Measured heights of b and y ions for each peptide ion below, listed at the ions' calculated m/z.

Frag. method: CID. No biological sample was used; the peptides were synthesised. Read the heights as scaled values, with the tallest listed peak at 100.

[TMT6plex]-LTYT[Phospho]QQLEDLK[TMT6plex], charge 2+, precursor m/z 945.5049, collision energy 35
343.254 17 b1
376.276 44 y1
444.302 13 b2
489.360 100 y2
604.387 22 y3
607.365 14 b3
642.326 9 y8 2+
723.858 3 y9 2+
733.429 77 y4
774.381 6 y10 2+
788.379 12 b4
846.513 29 y5
916.438 17 b5
974.572 14 y6
1044.496 18 b6
1102.631 47 y7
1157.581 10 b7
1283.645 5 y8
1286.623 19 b8
1401.650 37 b9
1446.708 3 y9
1514.734 13 b10
1547.756 9 y10

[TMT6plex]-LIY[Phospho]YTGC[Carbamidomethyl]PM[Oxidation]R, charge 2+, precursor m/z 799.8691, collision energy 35
322.154 4 y2
343.254 62 b1
419.207 37 y3
456.338 51 b2
572.204 25 y8 2+
579.238 24 y4
628.746 8 y9 2+
636.259 32 y5
699.368 54 b3
737.307 36 y6
862.431 20 b4
900.370 13 y7
963.479 18 b5
1020.500 25 b6
1143.400 35 y8
1180.531 100 b7
1256.484 61 y9
1424.619 31 b9

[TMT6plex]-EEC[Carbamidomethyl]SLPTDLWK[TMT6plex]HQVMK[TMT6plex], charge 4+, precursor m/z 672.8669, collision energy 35
359.213 3 b1
376.276 6 y1
410.258 1 y6 3+
436.255 3 y5 2+
472.285 13 y7 3+
488.255 2 b2
507.316 11 y2
509.979 13 y8 3+
606.385 15 y3
614.355 10 y11 3+
614.884 24 y6 2+
648.286 3 b3
652.050 100 y12 3+
695.028 6 b13 3+
707.923 12 y7 2+
728.050 11 b14 3+
734.443 7 y4
735.318 14 b4
764.465 6 y8 2+
771.731 1 b15 3+
777.418 1 y15 3+
821.979 5 y9 2+
848.402 17 b5
871.502 5 y5
872.503 8 y10 2+
909.479 10 b11 2+
921.029 32 y11 2+
978.008 5 b12 2+
1101.102 1 y14 2+
1161.530 4 b8
1274.614 1 b9

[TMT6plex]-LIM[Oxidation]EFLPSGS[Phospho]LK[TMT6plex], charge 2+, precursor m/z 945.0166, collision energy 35
343.254 12 b1
376.276 50 y1
456.338 17 b2
489.360 39 y2
505.778 5 y7 2+
579.312 4 y8 2+
603.374 9 b3
643.833 6 y9 2+
656.358 8 y3
713.380 9 y4
717.351 10 y10 2+
732.416 19 b4
773.893 11 y11 2+
800.412 61 y5
879.485 51 b5
897.464 100 y6
992.569 89 b6
1010.548 9 y7
1089.622 3 b7
1157.617 12 y8
1176.654 8 b8
1233.675 4 b9
1286.660 3 y9
1400.673 2 b10
1433.695 5 y10
1513.757 6 b11
1546.779 5 y11

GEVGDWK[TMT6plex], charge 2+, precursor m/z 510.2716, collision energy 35
187.071 10 b2
286.140 23 b3
343.161 7 b4
367.705 2 y4 2+
376.276 91 y1
417.240 100 y5 2+
458.188 32 b5
481.761 12 y6 2+
562.355 71 y2
644.267 46 b6
677.382 23 y3
734.403 65 y4
833.472 6 y5

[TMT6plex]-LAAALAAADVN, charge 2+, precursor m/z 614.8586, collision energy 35
418.193 29 y4
489.230 43 y5
556.366 14 b4
560.267 29 y6
669.450 57 b5
740.487 100 b6
811.524 57 b7
882.561 57 b8
997.588 100 b9

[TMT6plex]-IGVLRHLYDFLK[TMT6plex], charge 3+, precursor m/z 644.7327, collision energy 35
343.254 18 b1
376.276 49 y1
384.768 20 b5 2+
400.276 8 b2
453.298 8 b6 2+
457.763 3 y5 2+
489.360 26 y2
499.344 17 b3
509.840 25 b7 2+
514.305 8 y6 2+
582.834 22 y7 2+
591.371 46 b8 2+
612.428 49 b4
636.428 100 y3
648.885 11 b9 2+
660.885 3 y8 2+
717.427 8 y9 2+
722.419 17 b10 2+
751.455 34 y4
766.961 18 y10 2+
768.529 40 b5
778.961 14 b11 2+
795.472 48 y11 2+
905.588 2 b6
914.518 28 y5
1027.603 9 y6
1164.661 8 y7
1296.763 3 b9
1443.831 2 b10

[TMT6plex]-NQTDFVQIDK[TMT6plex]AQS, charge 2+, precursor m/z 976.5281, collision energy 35
344.213 4 b1
472.272 19 b2
573.319 30 b3
662.403 85 y4
688.346 48 b4
777.430 22 y5
804.925 26 y12 2+
824.459 52 b10 2+
835.415 15 b5
859.978 48 b11 2+
890.514 22 y6
924.007 100 b12 2+
934.483 15 b6
1018.573 11 y7
1062.542 11 b7
1117.641 7 y8
1175.626 11 b8
1264.710 26 y9
1290.653 63 b9
1480.785 7 y11

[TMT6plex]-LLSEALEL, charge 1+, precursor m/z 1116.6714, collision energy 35
343.254 4 b1
456.338 10 b2
543.370 8 b3
672.413 33 b4
743.450 58 b5
856.534 63 b6
985.577 100 b7

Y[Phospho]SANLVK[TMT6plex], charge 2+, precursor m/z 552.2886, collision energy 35
331.069 3 b2
376.276 100 y1
387.258 3 y5 2+
402.106 2 b3
430.774 2 y6 2+
475.344 77 y2
516.149 14 b4
588.428 14 y3
629.233 52 b5
702.471 13 y4
728.302 49 b6
773.508 4 y5